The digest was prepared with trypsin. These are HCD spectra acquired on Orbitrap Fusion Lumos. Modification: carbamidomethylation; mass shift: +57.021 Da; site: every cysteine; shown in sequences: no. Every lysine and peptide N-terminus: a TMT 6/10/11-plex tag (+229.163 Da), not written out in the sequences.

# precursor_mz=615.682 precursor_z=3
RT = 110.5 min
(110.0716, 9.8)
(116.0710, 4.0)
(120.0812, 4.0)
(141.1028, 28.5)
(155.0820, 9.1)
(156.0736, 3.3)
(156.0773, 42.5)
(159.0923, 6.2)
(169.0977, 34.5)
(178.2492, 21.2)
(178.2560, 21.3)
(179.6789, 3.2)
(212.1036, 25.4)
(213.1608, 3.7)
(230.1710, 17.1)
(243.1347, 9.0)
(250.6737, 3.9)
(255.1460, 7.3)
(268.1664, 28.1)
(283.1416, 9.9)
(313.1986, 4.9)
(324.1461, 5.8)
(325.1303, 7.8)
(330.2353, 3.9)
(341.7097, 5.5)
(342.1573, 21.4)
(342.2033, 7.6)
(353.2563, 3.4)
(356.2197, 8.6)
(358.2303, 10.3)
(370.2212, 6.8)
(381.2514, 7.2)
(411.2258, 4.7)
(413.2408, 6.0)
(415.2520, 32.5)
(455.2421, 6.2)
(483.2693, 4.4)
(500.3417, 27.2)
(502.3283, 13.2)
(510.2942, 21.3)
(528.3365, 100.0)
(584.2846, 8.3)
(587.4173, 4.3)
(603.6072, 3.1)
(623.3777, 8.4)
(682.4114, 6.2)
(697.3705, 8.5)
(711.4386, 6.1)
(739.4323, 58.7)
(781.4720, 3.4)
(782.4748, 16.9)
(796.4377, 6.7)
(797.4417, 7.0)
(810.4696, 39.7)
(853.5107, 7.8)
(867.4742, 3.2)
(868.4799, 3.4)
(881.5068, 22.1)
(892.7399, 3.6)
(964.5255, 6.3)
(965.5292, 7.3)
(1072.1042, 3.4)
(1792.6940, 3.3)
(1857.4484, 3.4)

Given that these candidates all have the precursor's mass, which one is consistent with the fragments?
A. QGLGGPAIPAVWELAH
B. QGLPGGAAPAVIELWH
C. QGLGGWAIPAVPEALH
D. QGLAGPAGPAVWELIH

B. Match counts for b and y ions: 6 for A, 15 for B, 4 for C and 9 for D.

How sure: 99%
What each peak is: 528.3365: b3; 739.4323: b6; 156.0773: y1; 810.4696: b7; 169.0977: internal AP; 415.2520: b2; 141.1028: internal AP-CO; 268.1664: internal GLP; 500.3417: a3; 212.1036: internal PGG; 881.5068: b8; 342.1573: y2; 510.2942: internal PAVIE; 230.1710: intact tag; 782.4748: a7; 358.2303: b1; 283.1416: internal PGGA; 110.0716: imm. H; 155.0820: internal PG; 243.1347: internal IE; 356.2197: internal IEL; 697.3705: y5; 623.3777: internal PAVIEL; 584.2846: y4; 853.5107: a8; 342.2033: internal VIE; 965.5292: y8 13C; 381.2514: internal PAVI; 796.4377: y6; 964.5255: y8; 455.2421: y3; 682.4114: b5; 159.0923: imm. W; 711.4386: a6; 413.2408: internal AVIE; 324.1461: y2-H2O; 330.2353: a1; 213.1608: internal VI; 868.4799: y7 13C; 867.4742: y7